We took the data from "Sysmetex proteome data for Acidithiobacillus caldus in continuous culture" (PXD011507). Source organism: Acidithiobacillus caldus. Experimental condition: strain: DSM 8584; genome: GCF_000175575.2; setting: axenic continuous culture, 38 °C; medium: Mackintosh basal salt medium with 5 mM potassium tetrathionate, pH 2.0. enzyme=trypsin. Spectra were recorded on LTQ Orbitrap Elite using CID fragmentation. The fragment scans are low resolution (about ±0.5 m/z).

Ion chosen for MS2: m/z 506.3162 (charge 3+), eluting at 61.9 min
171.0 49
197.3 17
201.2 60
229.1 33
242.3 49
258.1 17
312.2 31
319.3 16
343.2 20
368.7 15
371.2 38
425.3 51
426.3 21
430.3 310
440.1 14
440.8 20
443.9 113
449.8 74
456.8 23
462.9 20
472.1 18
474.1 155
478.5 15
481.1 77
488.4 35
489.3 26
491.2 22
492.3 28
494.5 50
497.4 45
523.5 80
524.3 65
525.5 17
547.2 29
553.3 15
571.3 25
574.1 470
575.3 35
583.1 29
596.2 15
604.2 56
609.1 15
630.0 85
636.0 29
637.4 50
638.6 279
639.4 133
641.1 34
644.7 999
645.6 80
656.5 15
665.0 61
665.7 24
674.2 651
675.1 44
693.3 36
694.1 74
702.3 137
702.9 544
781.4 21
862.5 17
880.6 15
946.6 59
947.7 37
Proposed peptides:
1. LGAETVPIVLVLHR, probability 99%
Elemental formula: C70H121N19O18; Explained intensity: 47%; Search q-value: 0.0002; Measured neutral mass: 1515.927 Da; Order not fixed by the main ion series: P7-I8, V11-L12, H13-R14
Explained peaks: 674.2 (y12^2+), 702.9 (y13^2+), 574.1 (y10^2+), 638.6 (y11^2+), 474.1 (y8^2+), 443.9 (y12-18^3+ or y12-17^3+), 523.5 (y9^2+), 946.6 (y8), 637.4 (y5), 171.0 (b2), 242.3 (b3), 497.4 (b10^2+), 371.2 (b4), 947.7 (y8 M+1), 312.2 (y2), 571.3 (b6), 781.4 (b8), 343.2 (a4)